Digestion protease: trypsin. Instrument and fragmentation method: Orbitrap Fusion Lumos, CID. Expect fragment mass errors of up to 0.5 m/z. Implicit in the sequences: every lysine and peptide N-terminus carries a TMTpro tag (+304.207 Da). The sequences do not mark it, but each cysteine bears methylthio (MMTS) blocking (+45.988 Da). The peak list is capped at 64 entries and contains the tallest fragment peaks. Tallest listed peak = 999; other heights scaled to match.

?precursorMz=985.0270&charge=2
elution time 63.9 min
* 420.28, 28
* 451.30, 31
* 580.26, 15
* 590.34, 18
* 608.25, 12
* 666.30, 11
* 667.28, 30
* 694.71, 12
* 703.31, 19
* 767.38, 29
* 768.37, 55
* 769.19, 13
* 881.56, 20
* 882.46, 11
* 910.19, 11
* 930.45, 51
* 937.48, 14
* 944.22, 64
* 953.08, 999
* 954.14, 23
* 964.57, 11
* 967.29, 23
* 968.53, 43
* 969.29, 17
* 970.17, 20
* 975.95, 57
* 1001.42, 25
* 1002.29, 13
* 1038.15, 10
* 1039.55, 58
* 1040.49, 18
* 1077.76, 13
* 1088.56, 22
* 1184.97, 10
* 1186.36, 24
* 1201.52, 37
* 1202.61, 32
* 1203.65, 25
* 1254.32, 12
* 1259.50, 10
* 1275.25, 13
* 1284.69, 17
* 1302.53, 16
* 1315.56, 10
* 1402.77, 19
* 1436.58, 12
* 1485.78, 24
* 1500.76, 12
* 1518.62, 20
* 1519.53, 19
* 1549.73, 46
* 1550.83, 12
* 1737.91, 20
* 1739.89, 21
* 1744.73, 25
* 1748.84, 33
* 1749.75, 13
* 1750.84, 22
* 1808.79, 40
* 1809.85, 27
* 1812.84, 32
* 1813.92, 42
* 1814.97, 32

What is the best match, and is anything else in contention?
DM[Oxidation]SLYASLTSEK (0.99)

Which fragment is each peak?
y1 = 451.30; y3 = 667.28; y4 = 768.37; y6 = 968.53; y7 = 1039.55; y11 = 1549.73; b1 = 420.28; b4 = 767.38; b5 = 930.45; b6 = 1001.42; b7 = 1088.56; b8 = 1201.52; prec-H2O²⁺ = 975.95; y4 M+1 = 769.19; b6 M+1 = 1002.29; y7 M+1 = 1040.49; y11 M+1 = 1550.83